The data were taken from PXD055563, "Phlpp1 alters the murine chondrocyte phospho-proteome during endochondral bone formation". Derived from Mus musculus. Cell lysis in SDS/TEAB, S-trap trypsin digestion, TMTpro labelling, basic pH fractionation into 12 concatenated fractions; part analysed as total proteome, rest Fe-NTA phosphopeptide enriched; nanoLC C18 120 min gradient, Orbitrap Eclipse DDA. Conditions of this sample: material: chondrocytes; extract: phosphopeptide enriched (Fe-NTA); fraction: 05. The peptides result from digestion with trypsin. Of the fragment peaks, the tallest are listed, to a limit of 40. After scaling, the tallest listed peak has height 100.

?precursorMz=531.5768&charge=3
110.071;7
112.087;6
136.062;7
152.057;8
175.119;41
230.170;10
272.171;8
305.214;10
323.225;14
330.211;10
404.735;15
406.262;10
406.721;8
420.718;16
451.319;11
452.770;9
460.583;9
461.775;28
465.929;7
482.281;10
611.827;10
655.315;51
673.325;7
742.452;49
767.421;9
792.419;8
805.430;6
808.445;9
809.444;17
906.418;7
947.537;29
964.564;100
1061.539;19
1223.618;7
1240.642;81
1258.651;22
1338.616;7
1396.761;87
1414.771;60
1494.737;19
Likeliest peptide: [TMTpro]-TPRT[Phospho]PAS[Phospho]QDR
Certainty: probable, 90%
Competing matches: none
Precursor mass error: +0.3 ppm
Matched intensity: 23%
Backbone bonds with an ion: 4 of 9
Protein's organism: Mus musculus
Precursor neutral mass: 1591.709 Da
Labelled peaks:
imm. R-NH3 112.087
y1 175.119
cleaved tag 305.214
b3++ 330.211
b1 406.262
b4++ 420.718
y6-H3PO4 655.315
b4-H3PO4 742.452